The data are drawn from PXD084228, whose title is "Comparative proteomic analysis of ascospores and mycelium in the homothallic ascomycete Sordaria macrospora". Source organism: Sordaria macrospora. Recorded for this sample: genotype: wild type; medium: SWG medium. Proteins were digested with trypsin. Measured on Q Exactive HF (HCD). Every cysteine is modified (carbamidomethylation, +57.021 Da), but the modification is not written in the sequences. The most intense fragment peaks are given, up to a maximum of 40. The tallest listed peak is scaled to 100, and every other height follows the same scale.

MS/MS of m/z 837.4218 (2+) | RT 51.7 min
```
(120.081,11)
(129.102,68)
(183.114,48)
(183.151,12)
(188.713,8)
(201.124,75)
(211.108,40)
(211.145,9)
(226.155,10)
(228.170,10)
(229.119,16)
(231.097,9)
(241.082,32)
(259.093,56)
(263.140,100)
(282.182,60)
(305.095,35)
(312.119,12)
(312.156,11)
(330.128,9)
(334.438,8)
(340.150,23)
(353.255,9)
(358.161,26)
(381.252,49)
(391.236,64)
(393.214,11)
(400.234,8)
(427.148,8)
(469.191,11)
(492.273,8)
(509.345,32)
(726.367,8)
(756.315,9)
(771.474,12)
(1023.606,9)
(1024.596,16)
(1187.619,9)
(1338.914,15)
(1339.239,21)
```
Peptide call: EVEEADTEPLAVKPF
Chance of being right: 0.90
Mods: none | Molecular formula: C75H116N16O27 | Theoretical neutral mass: 1672.8196 Da | Precursor error: +5.7 ppm | Matched intensity: 71% | Bonds covered: 6 of 14 | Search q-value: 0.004 | Source protein: TPR repeat-containing protein (SMACR_07281, A0A8S8ZLY3) | Taxon: Sordaria macrospora
Identified fragments: 120.081 immonium F, 183.151 int PL-CO, 201.124 a2, 211.108 b2-H2O, 211.145 int PL, 226.155 int KP, 228.170 int VK, 229.119 b2, 231.097 int TE, 241.082 int EE-H2O, 259.093 int EE, 263.140 y2, 282.182 int PLA, 312.119 int EEA-H2O, 330.128 int EEA, 340.150 b3-H2O, 358.161 b3, 381.252 int PLAV, 391.236 y3, 469.191 b4-H2O, 492.273 y9-H2O(2+), 509.345 int PLAVK, 756.315 b7-H2O, 771.474 y7, 1187.619 y11